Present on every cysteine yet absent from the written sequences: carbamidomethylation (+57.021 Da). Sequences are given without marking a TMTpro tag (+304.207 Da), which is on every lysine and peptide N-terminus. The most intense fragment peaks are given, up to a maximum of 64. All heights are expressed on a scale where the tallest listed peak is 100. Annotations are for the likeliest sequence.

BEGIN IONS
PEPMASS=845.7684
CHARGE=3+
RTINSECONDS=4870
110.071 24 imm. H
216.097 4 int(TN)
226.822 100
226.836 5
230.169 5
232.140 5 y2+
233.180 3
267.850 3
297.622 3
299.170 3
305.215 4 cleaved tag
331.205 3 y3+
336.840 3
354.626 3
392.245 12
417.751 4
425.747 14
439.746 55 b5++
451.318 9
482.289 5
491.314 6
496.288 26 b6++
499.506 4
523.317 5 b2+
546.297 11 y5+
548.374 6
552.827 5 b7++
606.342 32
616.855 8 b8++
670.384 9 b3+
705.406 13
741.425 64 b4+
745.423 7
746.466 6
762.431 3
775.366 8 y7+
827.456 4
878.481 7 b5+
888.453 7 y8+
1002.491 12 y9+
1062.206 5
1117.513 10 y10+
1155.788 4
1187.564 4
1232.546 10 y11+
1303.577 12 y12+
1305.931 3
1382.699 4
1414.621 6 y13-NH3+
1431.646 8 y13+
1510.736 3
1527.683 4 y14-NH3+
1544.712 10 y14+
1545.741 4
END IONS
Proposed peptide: FAFAHLIQADDNLNDTNVGR [99%]
Chemical formula: C105[13C]7H172N30[15N]2O35 | Mass error: -0.2 ppm | Bonds covered: 15 of 19 | Protein's organism: Bdellovibrio bacteriovorus | Precursor neutral mass: 2534.283 Da | Order taken from the database: F1-A2, N14-D15, T16-N17, G19-R20

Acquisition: Digestion: trypsin. The spectra were recorded on Orbitrap Fusion Lumos.